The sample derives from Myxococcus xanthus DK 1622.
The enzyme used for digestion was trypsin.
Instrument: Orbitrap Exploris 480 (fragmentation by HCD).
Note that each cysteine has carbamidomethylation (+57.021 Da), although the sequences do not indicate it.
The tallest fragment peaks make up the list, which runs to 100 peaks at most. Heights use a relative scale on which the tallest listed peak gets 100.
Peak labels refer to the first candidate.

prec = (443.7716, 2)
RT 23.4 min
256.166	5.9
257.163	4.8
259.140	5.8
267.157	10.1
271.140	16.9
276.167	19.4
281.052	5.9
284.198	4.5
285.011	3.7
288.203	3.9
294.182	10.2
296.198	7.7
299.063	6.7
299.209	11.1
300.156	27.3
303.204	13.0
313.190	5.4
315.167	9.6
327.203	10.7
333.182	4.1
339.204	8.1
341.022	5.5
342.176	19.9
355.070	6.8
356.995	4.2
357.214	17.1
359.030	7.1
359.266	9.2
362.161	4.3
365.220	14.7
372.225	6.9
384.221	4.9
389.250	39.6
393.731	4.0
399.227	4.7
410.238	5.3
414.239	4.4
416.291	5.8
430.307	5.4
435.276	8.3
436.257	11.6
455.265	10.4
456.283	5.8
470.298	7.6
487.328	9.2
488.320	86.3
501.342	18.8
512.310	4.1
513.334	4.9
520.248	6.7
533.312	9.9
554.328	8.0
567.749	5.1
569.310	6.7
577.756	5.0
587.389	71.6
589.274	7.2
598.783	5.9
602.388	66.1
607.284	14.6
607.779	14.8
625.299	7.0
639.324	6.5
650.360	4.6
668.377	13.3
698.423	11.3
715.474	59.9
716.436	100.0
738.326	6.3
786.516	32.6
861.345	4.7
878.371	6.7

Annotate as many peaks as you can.
276.167 -> y2, 389.250 -> y3, 488.320 -> y4, 587.389 -> y5, 716.436 -> y6, 300.156 -> b3, 399.227 -> b4, 259.140 -> y2-NH3, 372.225 -> y3-NH3, 698.423 -> y6-H2O

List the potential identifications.
GLEVVLTR
Est. probability: 99%
Other possibilities: none
Probably mixed in: QRDESFDKYIALGVK, charge 4, m/z 442.99; its peaks: 303.204 -> y3, 416.291 -> y4, 487.328 -> y5, 878.371 -> b7